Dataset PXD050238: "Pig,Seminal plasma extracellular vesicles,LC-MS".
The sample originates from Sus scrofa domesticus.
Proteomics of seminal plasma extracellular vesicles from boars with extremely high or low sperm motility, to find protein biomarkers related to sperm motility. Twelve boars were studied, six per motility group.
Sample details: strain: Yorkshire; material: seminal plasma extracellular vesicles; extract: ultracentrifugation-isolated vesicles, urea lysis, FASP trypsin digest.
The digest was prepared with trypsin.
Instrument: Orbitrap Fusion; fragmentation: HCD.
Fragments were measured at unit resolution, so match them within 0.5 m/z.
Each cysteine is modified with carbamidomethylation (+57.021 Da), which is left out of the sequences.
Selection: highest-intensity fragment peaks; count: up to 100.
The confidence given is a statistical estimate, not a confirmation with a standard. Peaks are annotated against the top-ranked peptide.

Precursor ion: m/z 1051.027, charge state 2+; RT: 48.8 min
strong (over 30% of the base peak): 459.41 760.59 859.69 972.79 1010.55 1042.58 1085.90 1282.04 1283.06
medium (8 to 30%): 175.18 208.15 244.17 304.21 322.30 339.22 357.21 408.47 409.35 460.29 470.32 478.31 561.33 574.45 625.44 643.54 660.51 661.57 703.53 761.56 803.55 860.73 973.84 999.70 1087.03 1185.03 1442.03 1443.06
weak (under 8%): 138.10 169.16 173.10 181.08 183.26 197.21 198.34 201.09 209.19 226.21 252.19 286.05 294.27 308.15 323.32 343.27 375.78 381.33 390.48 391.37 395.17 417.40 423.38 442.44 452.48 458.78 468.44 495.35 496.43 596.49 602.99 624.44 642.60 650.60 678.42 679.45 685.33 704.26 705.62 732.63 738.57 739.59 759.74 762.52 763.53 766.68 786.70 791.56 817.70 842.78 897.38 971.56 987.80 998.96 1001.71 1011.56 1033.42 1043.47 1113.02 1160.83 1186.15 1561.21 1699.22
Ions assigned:
m/z 175.18: y1+
m/z 459.41: y4+
m/z 574.45: y5+
m/z 703.53: y6+
m/z 760.59: y7+
m/z 859.69: y8+
m/z 972.79: y9+
m/z 1085.90: y10+
m/z 1185.03: y11+
m/z 1282.04: y12+
m/z 1442.03: y13+
m/z 226.21: b2+
m/z 339.22: b3+
m/z 660.51: b6+
m/z 442.44: y4-NH3+
m/z 208.15: b2-H2O+
m/z 322.30: b3-NH3+
m/z 408.47: b4-H2O+
m/z 409.35: b4-NH3+
m/z 495.35: b5-H2O+
m/z 496.43: b5-NH3+
m/z 642.60: b6-H2O+
m/z 643.54: b6-NH3+
m/z 803.55: b7-NH3+
m/z 999.70: b9-NH3+
m/z 661.57: b6+ M+1
m/z 761.56: y7+ M+1
m/z 860.73: y8+ M+1
m/z 973.84: y9+ M+1
m/z 1087.03: y10+ M+1
m/z 1186.15: y11+ M+1
m/z 1283.06: y12+ M+1
m/z 1443.06: y13+ M+1
Candidate sequences:
1. QPLSSM[+15.9949]CPVIIVGEDGQVR	0.99
Mods: oxidation on M6 | Molecular formula: C88H149N25O30S2 | Share of listed intensity explained: 57% | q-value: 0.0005 | Observed mass: 2100.039 Da